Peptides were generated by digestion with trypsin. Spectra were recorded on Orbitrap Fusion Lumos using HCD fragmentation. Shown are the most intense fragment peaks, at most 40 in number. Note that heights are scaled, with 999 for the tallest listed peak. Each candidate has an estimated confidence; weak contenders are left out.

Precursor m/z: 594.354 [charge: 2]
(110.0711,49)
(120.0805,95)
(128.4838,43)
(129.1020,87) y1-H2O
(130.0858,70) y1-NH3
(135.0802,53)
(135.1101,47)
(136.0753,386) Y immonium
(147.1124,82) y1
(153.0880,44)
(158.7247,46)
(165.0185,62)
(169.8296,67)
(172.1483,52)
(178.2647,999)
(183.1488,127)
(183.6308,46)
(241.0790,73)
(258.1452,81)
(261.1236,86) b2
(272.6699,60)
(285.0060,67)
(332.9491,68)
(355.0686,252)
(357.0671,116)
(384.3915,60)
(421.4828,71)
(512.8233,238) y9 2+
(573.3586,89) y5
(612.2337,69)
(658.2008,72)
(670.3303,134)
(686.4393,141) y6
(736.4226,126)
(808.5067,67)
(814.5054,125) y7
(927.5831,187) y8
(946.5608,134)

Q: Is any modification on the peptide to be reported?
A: Nope.

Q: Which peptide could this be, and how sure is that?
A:
  YPLQLAELLK - near certain